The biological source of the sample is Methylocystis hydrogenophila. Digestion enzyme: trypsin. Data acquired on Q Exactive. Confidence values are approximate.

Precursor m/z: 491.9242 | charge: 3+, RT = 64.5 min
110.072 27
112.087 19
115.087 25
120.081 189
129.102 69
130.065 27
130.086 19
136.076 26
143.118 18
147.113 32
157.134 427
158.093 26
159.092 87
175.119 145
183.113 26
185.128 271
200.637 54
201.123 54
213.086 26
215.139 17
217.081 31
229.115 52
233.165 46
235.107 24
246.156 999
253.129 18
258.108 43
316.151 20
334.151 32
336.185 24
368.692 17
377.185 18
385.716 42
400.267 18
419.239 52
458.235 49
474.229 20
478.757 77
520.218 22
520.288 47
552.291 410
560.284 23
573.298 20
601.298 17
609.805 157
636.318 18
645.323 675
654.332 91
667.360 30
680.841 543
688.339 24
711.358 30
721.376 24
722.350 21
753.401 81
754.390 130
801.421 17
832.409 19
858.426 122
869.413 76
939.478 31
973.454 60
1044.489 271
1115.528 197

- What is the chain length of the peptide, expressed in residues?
  It has 13 residues.

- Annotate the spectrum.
  y(1) at 175.119; y(2) at 246.156; y(4) at 458.235; y(6)++ at 336.185; y(7)++ at 385.716; y(8)++ at 478.757; y(9)++ at 552.291; y(10)++ at 609.805; y(11)++ at 645.323; y(12)++ at 680.841; b(2) at 185.128; y(1)-NH3 at 158.093; y(6)-NH3 at 654.332; y(7)-NH3 at 753.401; y(8)-NH3 at 939.478; y(11)-H2O++ at 636.318; a(2) at 157.134; int(PD) at 213.086; int(AAD) at 258.108; int(ADFW) at 520.218; R-NH3 immonium at 112.087; F immonium at 120.081; W immonium at 159.092

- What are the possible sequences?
  LAADFWVGRPDAR
Match probability: 99%

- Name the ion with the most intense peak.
  m/z 246.156 = y(2); the last 2 residues (AR), charge 1+.

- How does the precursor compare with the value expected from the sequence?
  The calculated value is m/z 491.9248, and the resulting error is -1.1 ppm.